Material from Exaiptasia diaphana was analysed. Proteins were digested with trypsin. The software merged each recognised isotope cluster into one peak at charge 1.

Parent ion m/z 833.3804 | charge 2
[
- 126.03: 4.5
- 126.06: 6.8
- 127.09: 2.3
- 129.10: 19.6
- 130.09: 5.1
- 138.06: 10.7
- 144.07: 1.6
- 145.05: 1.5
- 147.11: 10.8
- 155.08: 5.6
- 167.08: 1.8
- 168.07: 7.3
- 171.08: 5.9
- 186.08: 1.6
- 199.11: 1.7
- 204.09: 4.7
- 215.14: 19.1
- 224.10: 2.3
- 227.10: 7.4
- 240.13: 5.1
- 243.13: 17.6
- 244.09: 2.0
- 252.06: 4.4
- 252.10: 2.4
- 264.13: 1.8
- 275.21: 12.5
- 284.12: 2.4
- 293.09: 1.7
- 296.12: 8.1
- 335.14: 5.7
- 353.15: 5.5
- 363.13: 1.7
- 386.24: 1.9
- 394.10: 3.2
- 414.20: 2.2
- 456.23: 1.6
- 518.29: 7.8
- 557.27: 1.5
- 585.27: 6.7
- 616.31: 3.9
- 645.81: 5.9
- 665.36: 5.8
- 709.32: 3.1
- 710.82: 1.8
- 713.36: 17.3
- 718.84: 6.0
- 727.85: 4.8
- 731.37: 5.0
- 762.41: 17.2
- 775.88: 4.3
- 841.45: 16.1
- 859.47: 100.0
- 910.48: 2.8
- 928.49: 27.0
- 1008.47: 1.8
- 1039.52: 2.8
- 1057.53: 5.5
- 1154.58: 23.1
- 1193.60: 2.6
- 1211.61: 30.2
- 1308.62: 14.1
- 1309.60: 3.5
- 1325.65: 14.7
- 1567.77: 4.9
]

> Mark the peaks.
int(GP-CO) = 127.09; y1-H2O = 129.10; y1-NH3 = 130.09; y1 = 147.11; int(GP) = 155.08; int(PE-CO) = 199.11; a2 = 215.14; int(PE) = 227.10; b2 = 243.13; int(EN) = 244.09; y2 = 275.21; int(GPE) = 284.12; y3-H2O = 386.24; int(PES(ph)) = 394.10; b4 = 414.20; int(PPFN) = 456.23; y4 = 518.29; int(PPFNE) = 585.27; int(PFNEK) = 616.31; y5 = 665.36; b7-H3PO4 = 709.32; int(PPFNEK) = 713.36; y13-H3PO4²⁺ = 727.85; y6 = 762.41; y7-H2O = 841.45; y7 = 859.47; y8-H3PO4 = 928.49; y9-H3PO4 = 1057.53; y10-H3PO4 = 1154.58; y11-H3PO4 = 1211.61; y12-H3PO4 = 1325.65

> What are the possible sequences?
IENGPES(ph)PPFNEKK
Confidence: 99%

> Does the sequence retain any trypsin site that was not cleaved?
1 altogether: after K13.

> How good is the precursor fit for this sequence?
The theoretical value, m/z 833.3796, yields a relative error of +0.9 ppm.

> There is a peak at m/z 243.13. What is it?
The peak at m/z 243.13 belongs to b2, i.e. the first 2 residues (IE), charge 1+.